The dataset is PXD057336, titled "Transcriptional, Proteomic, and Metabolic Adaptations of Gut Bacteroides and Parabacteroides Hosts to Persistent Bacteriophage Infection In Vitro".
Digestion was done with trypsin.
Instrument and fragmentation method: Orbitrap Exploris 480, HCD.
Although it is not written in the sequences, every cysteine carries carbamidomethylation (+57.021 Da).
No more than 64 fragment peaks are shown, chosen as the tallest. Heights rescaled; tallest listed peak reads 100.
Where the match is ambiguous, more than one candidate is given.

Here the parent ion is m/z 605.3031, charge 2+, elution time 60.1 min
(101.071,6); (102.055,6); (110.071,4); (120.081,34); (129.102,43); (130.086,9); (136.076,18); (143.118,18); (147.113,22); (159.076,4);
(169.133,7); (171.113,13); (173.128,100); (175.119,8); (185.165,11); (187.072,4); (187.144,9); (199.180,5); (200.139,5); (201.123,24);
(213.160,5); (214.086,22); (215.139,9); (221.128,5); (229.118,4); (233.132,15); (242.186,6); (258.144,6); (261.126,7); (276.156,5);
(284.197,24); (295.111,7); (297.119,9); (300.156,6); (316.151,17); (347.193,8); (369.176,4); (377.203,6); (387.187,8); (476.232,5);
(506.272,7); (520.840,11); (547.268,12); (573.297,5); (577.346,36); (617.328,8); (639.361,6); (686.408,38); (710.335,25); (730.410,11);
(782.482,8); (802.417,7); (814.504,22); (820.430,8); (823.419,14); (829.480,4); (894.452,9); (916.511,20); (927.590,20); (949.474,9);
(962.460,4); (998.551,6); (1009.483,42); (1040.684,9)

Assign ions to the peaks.
immonium E: 102.06
y1-H2O: 129.10
y1-NH3: 130.09
immonium Y: 136.08
y1: 147.11
a2: 173.13
b2: 201.12
y2-H2O: 258.14
y2: 276.16
internal IDA: 300.16
b3: 316.15
y3: 347.19
b4-H2O: 369.18
b4: 387.19
y4: 476.23
y5: 547.27
y6: 710.34
y7: 823.42
y8: 894.45
y9: 1009.48

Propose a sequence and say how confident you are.
SIDALYAEAEK (confidence 99%)
Probably co-isolated: GIIIKPLVTEK (2+), giving b2 171.11, b3 284.20, y3 377.20, y6 686.41, y7 814.50, y8 927.59